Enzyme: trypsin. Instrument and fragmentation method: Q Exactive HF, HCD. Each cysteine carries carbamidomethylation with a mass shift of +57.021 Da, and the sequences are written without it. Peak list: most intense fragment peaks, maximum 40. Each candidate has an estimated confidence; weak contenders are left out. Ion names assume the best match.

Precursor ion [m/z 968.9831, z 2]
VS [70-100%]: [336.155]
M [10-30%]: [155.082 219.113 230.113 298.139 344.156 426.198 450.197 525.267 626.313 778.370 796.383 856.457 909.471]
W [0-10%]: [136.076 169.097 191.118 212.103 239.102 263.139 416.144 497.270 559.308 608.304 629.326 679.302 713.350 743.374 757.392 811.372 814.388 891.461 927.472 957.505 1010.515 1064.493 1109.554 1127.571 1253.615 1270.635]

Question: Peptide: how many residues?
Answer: Its length is 18 residues.

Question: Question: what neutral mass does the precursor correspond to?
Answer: 1935.952 Da, i.e. (m/z − 1.00728) × 2.

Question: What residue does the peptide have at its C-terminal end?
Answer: Tyrosine, i.e. Y.

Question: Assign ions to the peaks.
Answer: [(239.10, "y2 +GY"), (336.16, "y3 +P"), (450.20, "y4 +N"), (679.30, "y6 +TQ"), (219.11, "b2 +FA"), (629.33, "b6"), (757.39, "b7 +Q"), (856.46, "b8 +V"), (957.51, "b9 +T"), (1064.49, "y10-NH3"), (1127.57, "b11-H2O"), (191.12, "a2"), (155.08, "internal PG"), (169.10, "internal PA"), (212.10, "internal NP"), (230.11, "internal TQ"), (298.14, "internal PAE"), (344.16, "internal TQN"), (426.20, "internal PAEQ"), (525.27, "internal PAEQV"), (626.31, "internal PAEQVT"), (136.08, "imm(Y)")]

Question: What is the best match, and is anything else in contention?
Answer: FAIPAEQVTSTITQNPGY
Probability: 0.99

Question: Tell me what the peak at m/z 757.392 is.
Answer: The m/z 757.392 peak is b7, meaning the first 7 residues (FAIPAEQ), charge 1+.